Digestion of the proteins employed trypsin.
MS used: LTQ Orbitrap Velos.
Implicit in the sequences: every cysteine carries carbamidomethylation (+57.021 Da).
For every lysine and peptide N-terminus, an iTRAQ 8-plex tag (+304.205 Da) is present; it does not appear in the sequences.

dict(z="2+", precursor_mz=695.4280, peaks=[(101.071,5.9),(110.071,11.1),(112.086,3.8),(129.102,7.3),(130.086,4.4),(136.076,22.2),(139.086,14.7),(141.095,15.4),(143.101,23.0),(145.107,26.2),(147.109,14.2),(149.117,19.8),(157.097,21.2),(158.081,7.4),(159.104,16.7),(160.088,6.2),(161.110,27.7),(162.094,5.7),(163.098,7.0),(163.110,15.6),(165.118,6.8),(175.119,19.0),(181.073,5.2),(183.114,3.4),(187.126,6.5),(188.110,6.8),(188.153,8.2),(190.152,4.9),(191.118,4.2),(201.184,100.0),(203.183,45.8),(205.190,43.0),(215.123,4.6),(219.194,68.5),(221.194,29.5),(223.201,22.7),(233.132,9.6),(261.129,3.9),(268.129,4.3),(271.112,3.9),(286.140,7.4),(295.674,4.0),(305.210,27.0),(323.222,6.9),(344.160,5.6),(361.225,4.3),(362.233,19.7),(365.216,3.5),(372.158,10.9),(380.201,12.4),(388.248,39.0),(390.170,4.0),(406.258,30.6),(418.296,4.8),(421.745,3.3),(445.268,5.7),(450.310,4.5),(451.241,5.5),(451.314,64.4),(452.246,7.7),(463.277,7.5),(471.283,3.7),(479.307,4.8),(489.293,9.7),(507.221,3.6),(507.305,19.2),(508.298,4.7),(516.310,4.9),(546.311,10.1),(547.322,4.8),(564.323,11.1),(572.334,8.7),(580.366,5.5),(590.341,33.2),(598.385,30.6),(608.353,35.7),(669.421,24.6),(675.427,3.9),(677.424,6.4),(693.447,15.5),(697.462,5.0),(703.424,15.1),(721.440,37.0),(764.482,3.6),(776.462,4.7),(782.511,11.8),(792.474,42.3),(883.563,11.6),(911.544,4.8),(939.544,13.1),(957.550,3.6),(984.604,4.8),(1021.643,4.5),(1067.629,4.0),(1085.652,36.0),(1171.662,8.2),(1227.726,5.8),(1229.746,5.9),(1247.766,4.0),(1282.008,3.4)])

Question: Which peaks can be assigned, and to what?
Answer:
m/z 305.210: intact tag
m/z 406.258: b1
m/z 451.314: y1
m/z 479.307: a2
m/z 489.293: b2-H2O
m/z 507.305: b2
m/z 580.366: a3
m/z 590.341: b3-H2O
m/z 598.385: y2
m/z 608.353: b3
m/z 669.421: y3
m/z 693.447: a4
m/z 703.424: b4-H2O
m/z 721.440: b4
m/z 764.482: a5
m/z 782.511: y4
m/z 792.474: b5
m/z 883.563: y5
m/z 911.544: a6
m/z 939.544: b6
m/z 984.604: y6

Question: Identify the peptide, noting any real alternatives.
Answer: {"TTTLAFK": "very strong, 99%"}

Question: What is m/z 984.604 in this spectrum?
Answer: mz=984.604; ion=y6; description=the last 6 residues (TTLAFK), charge 1+